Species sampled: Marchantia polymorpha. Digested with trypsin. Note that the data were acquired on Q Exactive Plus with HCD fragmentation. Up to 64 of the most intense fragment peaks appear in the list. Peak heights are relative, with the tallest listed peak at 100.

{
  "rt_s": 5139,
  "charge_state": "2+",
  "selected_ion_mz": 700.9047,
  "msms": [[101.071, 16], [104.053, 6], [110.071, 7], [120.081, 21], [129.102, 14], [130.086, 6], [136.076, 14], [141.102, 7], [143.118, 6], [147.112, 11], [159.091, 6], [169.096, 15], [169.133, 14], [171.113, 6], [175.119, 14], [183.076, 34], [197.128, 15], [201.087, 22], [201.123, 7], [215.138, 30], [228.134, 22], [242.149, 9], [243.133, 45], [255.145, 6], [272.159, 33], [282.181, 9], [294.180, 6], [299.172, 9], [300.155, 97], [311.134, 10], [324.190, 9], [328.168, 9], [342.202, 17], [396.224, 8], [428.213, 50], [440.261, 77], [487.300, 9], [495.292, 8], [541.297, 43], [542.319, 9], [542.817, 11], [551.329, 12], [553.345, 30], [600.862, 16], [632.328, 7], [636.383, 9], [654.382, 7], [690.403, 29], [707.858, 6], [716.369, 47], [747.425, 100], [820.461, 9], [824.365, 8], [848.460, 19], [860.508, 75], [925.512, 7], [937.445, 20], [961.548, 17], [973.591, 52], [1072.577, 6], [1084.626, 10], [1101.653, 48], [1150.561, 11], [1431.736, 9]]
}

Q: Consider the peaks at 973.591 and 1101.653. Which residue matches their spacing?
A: For a gap of 128.062, the match is glutamine (Q), with residue mass 128.059.

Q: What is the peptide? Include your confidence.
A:
  [+42.0106]-SAVQLLGHLPAPR [confident, 99%]

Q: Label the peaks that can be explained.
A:
101.071	imm Q
110.071	imm H
141.102	internal PA-CO
143.118	internal AV-CO
169.096	internal PA
171.113	internal AV
175.119	y1
183.076	b2-H2O
201.087	b2
228.134	internal VQ
242.149	internal QL
255.145	y2-NH3
272.159	a3
282.181	internal LPA
299.172	internal AVQ
300.155	b3
428.213	b4
440.261	y4
487.300	y9(2+)
541.297	b5
542.817	y10-NH3(2+)
551.329	y10(2+)
553.345	y5
600.862	y11(2+)
636.383	y12(2+)
654.382	b6
690.403	y6
747.425	y7
820.461	a8
848.460	b8
860.508	y8
961.548	b9
973.591	y9
1084.626	y10-NH3
1101.653	y10